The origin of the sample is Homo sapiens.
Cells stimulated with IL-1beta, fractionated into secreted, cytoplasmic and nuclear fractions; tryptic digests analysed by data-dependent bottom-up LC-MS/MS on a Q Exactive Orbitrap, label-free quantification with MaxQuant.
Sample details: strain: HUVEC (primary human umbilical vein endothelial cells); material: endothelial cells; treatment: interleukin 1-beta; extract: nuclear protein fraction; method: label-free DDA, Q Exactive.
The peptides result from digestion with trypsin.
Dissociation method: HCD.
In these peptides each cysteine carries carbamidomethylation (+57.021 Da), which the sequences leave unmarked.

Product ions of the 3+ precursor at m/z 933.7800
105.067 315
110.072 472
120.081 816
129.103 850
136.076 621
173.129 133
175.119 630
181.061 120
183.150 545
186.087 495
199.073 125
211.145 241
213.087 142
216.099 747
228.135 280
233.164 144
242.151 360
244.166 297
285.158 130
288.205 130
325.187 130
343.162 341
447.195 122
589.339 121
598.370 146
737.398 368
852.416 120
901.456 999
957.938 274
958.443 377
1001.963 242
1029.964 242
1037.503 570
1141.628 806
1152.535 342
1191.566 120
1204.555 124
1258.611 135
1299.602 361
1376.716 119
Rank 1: SQSNPILGSPFFSHFDGQDSYAAAVR at M+1 (fairly confident, 90%)
Monoisotopic mass: 2797.3096 Da; Cleavages seen: 10 of 25; Organism: Homo sapiens; Precursor neutral mass: 2798.318 Da (M+1 peak); Order not fixed by the main ion series: S1-Q2, S3-N4, P5-L7, G8-S9, P10-H14, G17-Q18, S20-V25
Peak annotations: Imm-H = 110.072 | Imm-F = 120.081 | Imm-Y = 136.076 | y1 = 175.119 | int PI-28 = 183.150 | int GQ = 186.087 | b2-17 = 199.073 | int PI = 211.145 | b2 = 216.099 | int AAV = 242.151 | int NPI = 325.187 | y7 = 737.398 | y8 = 852.416 | y17(2+) = 957.938 | y17(2+)+i = 958.443 | y19(2+) = 1029.964 | y10 = 1037.503 | y11 = 1152.535 | y22(2+) = 1191.566 | b12-17 = 1258.611 | y12 = 1299.602